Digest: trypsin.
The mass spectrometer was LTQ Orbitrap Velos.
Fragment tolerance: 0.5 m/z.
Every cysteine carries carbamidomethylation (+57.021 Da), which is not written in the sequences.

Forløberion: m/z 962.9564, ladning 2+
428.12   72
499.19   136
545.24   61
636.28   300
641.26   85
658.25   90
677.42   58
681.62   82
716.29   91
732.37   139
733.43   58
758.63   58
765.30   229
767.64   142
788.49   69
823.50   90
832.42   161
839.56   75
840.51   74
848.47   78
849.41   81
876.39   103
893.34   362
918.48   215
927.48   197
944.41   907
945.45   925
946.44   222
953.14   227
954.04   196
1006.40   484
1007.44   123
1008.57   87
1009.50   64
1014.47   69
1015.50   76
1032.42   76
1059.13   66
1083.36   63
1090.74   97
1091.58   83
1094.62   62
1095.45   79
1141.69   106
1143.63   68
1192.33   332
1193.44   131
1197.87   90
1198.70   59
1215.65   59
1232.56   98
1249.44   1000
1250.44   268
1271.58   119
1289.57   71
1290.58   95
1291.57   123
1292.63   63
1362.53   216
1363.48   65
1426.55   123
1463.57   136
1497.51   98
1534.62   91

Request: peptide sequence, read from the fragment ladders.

From precursor m/z 962.9564 and charge 2+, the neutral mass comes to 1923.898 Da.

The y-ion series, read from the C-terminus, with a start of 19.018 (water plus a proton):
y 428.12: +409.10 = unidentified residues
y 499.19: +71.07 = A
y 636.28: +137.09 = H
y 765.30: +129.02 = E
y 893.34: +128.04 = K/Q
y 1006.40: +113.06 = L/I
y 1192.33: +185.93 = W
y 1249.44: +57.11 = G
y 1362.53: +113.09 = L/I
y 1463.57: +101.04 = T
y 1534.62: +71.05 = A
Delta (MH+ - last y): 390.29 = unidentified residues

Here is the b series, read from the N-terminus and starting from a proton (1.007):
b 1032.42: +1031.41 = unidentified residues
b 1289.57: +257.15 = tentatively A + W, or C(+57.02) + P, or E + K/Q, or R + T, order unknown
b 1426.55: +136.98 = H
b 1497.51: +70.96 = A
Step from the final b ion to the whole peptide (MH+ - H2O): 409.38 = unidentified residues

What the steps support is [gap 390.29]ATLGWL(K/Q)EHA[gap 409.10]; they leave the rest open. Mass does not tell L from I, so L stands for either.

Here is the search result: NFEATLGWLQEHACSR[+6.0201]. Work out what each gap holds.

390.29 = NFE (calculated 390.154)
409.10 = C[+57.0215]SR[+6.0201] (calculated 409.184)
Total: 1923.899 Da calculated, 1923.898 Da from the precursor.

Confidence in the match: 0.99
Ion assignments: y3 = 428.12; y4 = 499.19; b5-H2O = 545.24; y5 = 636.28; b6-H2O = 658.25; b7-NH3 = 716.29; y12^2 = 732.37; y6 = 765.30; y14-H2O^2 = 823.50; y14^2 = 832.42; y7 = 893.34; y8 = 1006.40; y8 13C = 1007.44; b9-H2O = 1014.47; b9-NH3 = 1015.50; b9 = 1032.42; y9 = 1192.33; y9 13C = 1193.44; y10-NH3 = 1232.56; y10 = 1249.44; y10 13C = 1250.44; b11-H2O = 1271.58; b11 = 1289.57; y11 = 1362.53; y11 13C = 1363.48; b12 = 1426.55; y12 = 1463.57; b13 = 1497.51; y13 = 1534.62